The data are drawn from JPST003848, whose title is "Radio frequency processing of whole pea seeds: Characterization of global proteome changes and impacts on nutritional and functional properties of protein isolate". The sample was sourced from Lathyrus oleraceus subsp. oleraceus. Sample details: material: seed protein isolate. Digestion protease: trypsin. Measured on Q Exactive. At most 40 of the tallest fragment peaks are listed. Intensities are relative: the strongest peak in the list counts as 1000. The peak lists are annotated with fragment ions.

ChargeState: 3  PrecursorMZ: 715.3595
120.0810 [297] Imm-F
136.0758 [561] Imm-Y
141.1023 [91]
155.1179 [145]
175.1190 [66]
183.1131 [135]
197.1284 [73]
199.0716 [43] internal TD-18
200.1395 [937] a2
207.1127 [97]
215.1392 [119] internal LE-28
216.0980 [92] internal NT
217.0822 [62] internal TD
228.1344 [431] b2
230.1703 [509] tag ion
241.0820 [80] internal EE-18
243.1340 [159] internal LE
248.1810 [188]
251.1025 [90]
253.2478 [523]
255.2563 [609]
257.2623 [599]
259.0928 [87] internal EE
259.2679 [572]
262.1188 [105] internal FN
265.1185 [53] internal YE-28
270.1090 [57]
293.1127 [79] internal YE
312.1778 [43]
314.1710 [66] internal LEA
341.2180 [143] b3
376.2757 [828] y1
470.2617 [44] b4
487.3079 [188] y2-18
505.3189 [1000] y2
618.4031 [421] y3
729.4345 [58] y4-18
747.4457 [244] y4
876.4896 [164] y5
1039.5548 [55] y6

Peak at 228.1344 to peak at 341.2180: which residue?
The gap comes to 113.0836. The residue that fits is leucine or isoleucine (L/I), residue mass 113.0841.

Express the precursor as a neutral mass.
That works out to 2143.057 Da: (m/z − 1.00728) × 3.

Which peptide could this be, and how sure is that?
1. NILEASFNTDYEEIEK(tmt), very high

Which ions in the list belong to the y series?
y1, y2, y3, y4, y5 and y6.

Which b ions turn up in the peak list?
b2, b3 and b4.

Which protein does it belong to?
Vicilin (P13918, Pisum sativum), residues 180 to 195 (not unique: other genes encoding it, 9).

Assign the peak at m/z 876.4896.
m/z 876.4896: y5, the last 5 residues (EEIEK), charge 1+.